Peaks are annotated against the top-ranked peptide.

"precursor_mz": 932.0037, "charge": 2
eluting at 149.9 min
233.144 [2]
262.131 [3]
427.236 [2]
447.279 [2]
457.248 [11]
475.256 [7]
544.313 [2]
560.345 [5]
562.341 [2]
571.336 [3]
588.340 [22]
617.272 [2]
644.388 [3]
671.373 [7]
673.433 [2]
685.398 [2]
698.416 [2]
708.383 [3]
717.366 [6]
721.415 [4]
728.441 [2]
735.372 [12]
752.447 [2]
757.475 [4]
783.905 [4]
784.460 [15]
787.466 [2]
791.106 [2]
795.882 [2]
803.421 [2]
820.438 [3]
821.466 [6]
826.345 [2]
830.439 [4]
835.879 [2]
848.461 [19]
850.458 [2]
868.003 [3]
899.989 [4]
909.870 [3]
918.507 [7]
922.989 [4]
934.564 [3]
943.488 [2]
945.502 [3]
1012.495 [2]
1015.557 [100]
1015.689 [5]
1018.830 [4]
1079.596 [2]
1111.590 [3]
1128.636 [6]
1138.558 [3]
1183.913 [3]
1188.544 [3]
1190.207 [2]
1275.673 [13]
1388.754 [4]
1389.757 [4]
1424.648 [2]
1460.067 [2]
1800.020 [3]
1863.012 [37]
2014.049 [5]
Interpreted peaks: y8 (918.507), y9 +P (1015.557), y10 +L (1128.636), y11 +M(+15.99) (1275.673), y12 +L (1388.754), b4 (475.256), b5 +L (588.340), b6 +M(+15.99) (735.372), b7 +L (848.461), b8 +P (945.502), b4-H2O (457.248), b6-CH4SO (671.373), b6-H2O (717.366), b7-CH4SO (784.460), b7-H2O (830.439), a5 (560.345), precursor-H2O(2+) (922.989), precursor (1863.012), y12 isotope (1389.757)
Top hit: M(+15.99)LTLLM(+15.99)LPPTFGDLLR [0.90]
Organism: Homo sapiens
Precursor neutral mass: 1861.993 Da
Order not fixed by the main ion series: M1-L4, P9-R16

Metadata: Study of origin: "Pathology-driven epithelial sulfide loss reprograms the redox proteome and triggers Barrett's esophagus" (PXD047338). This one is from Homo sapiens. The sample: material: esophageal biopsy. Cleaved with trypsin. The experiment used timsTOF Pro 2 as its mass spectrometer.